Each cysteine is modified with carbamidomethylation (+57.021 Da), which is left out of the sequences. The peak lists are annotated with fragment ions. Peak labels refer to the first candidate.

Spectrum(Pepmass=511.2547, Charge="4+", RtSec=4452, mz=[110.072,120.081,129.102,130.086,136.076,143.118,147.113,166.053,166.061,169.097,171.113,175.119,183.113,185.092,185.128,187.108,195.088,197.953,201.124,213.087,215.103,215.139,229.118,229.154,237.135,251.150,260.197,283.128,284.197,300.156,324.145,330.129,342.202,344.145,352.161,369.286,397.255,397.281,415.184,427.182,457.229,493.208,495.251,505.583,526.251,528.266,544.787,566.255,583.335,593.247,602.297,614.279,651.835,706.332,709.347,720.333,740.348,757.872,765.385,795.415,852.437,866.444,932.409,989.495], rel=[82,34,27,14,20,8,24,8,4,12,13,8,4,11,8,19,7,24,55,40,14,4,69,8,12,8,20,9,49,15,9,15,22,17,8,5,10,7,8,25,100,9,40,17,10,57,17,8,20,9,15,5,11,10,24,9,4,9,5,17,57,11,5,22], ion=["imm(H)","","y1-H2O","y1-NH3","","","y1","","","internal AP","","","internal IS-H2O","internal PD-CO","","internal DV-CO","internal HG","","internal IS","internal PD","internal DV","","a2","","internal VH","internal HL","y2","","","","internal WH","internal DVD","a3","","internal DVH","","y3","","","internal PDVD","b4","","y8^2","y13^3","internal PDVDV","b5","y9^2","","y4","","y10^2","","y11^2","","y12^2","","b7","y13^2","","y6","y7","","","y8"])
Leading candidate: [Acetyl]-VDISAPDVDVHGPDWHLK - very high, 98%
Calculated mass: 2040.9905 Da
Precursor mass error: -0.4 ppm
Intensity explained: 75%

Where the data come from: Biological source: Homo sapiens. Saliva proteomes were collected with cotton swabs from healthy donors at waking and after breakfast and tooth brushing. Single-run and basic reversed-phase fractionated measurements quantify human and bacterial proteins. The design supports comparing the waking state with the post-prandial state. For digestion, trypsin was used. How were the ions fragmented? By HCD.